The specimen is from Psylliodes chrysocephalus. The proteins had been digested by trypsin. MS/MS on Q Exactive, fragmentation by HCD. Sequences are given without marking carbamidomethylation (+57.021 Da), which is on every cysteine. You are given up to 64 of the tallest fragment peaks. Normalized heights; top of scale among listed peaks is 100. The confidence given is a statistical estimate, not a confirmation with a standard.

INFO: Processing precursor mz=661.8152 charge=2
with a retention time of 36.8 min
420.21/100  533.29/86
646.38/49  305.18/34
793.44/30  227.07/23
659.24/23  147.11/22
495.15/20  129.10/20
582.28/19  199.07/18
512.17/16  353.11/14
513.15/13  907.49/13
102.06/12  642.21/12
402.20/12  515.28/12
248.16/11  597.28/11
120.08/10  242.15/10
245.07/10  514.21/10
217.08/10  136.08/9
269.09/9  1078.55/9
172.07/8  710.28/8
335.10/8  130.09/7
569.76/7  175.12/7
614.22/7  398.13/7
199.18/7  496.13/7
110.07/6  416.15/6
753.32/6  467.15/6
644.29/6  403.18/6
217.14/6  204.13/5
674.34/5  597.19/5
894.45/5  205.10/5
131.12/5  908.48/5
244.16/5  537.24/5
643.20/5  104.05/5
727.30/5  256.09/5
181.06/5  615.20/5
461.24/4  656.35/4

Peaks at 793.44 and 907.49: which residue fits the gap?
Delta = 114.05; match: asparagine (N) (residue mass 114.04).

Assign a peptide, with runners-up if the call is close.
EDGNNFILN(+0.98)GTK
Chance of being right: 99%
Runners-up: none

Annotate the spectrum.
mz,ion
420.21,y4
533.29,y5
646.38,y6
305.18,y3
793.44,y7
227.07,b2-H2O
659.24,b6-H2O
147.11,y1
129.10,y1-H2O
512.17,b5-H2O
513.15,b5-NH3
907.49,y8
102.06,a1
402.20,y4-H2O
515.28,y5-H2O
248.16,y2
120.08,immonium F
245.07,b2
217.08,a2
1078.55,y10
172.07,internal GN
130.09,y1-NH3
398.13,b4-H2O
403.18,y4-NH3